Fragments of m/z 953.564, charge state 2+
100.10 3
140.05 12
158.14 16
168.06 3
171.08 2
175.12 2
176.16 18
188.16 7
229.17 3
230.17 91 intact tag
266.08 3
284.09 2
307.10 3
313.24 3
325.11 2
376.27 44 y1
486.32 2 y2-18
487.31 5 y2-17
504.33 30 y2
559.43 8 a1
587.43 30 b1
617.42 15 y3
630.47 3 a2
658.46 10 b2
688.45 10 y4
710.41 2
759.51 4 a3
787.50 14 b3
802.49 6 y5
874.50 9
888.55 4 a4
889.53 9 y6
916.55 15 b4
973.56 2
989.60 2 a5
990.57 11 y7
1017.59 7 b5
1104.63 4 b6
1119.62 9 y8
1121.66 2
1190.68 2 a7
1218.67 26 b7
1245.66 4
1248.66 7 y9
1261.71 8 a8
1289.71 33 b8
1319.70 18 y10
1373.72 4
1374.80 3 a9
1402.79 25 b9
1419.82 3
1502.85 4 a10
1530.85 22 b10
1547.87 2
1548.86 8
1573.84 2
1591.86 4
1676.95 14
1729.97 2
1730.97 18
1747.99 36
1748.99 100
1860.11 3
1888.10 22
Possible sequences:
* (+229.16)-K(+229.16)AEETSNALQK(+229.16) [0.99]
Chemical formula: C74[13C]12H147N18[15N]3O26 | Cleavages seen: 10 of 10 | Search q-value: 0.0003 | Protein: Uncharacterized protein (NEMVEDRAFT_v1g233305, A7SK16) | Location: 256-266 | Taxon: Nematostella vectensis | Stretches of unproven order: none

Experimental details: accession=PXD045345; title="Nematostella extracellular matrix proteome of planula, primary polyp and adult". Sampled organism(s): Nematostella vectensis. Conditions of this sample: material: decellularized mesoglea (extracellular matrix). The peptides come from proteins digested with trypsin. Measured on Q Exactive.